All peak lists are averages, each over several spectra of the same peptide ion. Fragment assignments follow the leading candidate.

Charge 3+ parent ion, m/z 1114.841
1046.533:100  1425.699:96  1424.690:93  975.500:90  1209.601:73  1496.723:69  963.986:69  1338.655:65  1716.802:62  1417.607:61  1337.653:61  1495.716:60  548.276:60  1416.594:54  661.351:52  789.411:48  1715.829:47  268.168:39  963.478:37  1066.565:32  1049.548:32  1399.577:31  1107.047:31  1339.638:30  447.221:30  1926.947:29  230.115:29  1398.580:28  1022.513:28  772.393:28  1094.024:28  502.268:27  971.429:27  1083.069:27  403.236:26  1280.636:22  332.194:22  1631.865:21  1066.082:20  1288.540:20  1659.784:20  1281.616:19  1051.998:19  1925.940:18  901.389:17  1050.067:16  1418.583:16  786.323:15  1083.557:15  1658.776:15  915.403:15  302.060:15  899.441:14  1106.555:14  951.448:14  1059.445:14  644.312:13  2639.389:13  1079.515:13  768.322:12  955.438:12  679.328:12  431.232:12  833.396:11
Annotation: 230.12: internal TQ; 268.17: internal PLG; 332.19: y3; 431.23: internal PLGY; 447.22: y4; 502.27: internal PLGYA; 548.28: y5; 644.31: y6-NH3; 661.35: y6; 768.32: b6-H2O; 772.39: y7-NH3; 786.32: b6; 789.41: y7; 901.39: b7; 915.40: b16-H2O^2; 963.48: y18^2; 963.99: y18^2 13C; 975.50: y8; 1046.53: y9; 1059.45: b9; 1209.60: y10; 1280.64: y11; 1337.65: y12; 1338.66: y12 13C; 1339.64: y12 13C2; 1399.58: b12-H2O; 1417.61: b12; 1424.69: y13; 1425.70: y13 13C; 1495.72: y14; 1496.72: y14 13C; 1658.78: y15; 1659.78: y15 13C; 1715.83: y16; 1925.94: y18; 1926.95: y18 13C
Best match: YDKYTDN[+0.9840]ASETQPLGYASGAYAWQLTDNAK
Confidence: 0.55
Alternative assignments: YDKYTDNASETQ[+0.9840]PLGYASGAYAWQLTDNAK (prob. 0.45)
Too few site-determining ions to place the modification firmly.
Protein match: Uncharacterized protein YdiY (ydiY, P76206) | Protein positions: 160-189 | Protein's organism: Escherichia coli

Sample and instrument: Sample organism: Escherichia coli. Spectra were acquired by HCD fragmentation.